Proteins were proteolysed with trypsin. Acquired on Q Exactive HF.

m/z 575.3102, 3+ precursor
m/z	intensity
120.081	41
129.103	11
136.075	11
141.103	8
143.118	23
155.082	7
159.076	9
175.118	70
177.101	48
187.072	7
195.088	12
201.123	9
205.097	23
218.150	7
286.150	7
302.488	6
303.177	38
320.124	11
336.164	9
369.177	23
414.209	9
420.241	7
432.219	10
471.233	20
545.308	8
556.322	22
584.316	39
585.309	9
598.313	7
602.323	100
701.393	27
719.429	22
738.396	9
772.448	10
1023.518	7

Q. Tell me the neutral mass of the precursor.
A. M = (m/z − 1.00728) × 3 = 1722.909 Da.

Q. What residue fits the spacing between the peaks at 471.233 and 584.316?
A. The residue mass of leucine or isoleucine (L/I) is 113.084, which matches the gap of 113.083.

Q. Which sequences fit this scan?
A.
- YLHGLPGVDAVGLEQR (confident, 99%)

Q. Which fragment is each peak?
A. {"175.12": "y1", "303.18": "y2", "432.22": "y3", "545.31": "y4", "602.32": "y5", "701.39": "y6", "414.21": "b3", "471.23": "b4", "584.32": "b5", "738.40": "b7", "1023.52": "b10", "286.15": "y2-NH3", "556.32": "a5", "155.08": "int PG", "159.08": "int DA-CO", "187.07": "int DA", "195.09": "int HG", "369.18": "int PGVD", "136.08": "Y immonium"}

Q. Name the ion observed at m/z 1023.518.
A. The m/z 1023.518 peak is b10, meaning the first 10 residues (YLHGLPGVDA), charge 1+.

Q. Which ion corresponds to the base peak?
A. The ion observed at m/z 602.323 is y5. It represents the last 5 residues (GLEQR), charge 1+.